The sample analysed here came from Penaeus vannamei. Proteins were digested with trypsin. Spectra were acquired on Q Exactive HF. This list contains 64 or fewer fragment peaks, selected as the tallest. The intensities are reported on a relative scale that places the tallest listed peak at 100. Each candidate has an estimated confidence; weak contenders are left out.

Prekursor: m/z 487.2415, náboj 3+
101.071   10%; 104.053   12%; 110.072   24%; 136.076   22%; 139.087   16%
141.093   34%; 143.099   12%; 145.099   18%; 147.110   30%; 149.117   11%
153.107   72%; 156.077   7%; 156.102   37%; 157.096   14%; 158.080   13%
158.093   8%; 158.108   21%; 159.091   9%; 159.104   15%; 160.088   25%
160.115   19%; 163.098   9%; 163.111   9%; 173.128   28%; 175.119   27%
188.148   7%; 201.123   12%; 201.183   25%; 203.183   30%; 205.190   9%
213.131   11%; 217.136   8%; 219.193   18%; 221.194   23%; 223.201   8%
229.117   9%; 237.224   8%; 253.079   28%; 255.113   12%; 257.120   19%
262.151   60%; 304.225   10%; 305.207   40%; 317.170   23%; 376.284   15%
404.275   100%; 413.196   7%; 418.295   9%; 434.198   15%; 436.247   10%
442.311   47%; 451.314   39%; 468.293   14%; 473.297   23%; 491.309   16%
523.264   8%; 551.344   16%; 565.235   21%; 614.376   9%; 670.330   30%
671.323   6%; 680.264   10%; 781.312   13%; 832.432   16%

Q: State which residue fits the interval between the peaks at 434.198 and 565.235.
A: Observed difference: 131.037. Matching residue: methionine (M). Residue mass: 131.040.

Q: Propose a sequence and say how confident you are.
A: [iTRAQ8plex]-VFQTDMGDSR (99%)

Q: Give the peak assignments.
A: y1 at 175.119; y2 at 262.151; y4 at 434.198; y5 at 565.235; y6 at 680.264; y7 at 781.312; b1 at 404.275; b2 at 551.344; y1-NH3 at 158.093; a1 at 376.284; immonium Q at 101.071; immonium M at 104.053

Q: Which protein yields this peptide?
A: Putative chondroadherin-like protein (C7M84_004348, A0A423TKQ5), residues 104 to 113.

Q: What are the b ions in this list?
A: b1 and b2.

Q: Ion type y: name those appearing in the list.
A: y1, y2, y4, y5, y6 and y7.

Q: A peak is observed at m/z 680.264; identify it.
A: The m/z 680.264 peak is y6, meaning the last 6 residues (DMGDSR), charge 1+.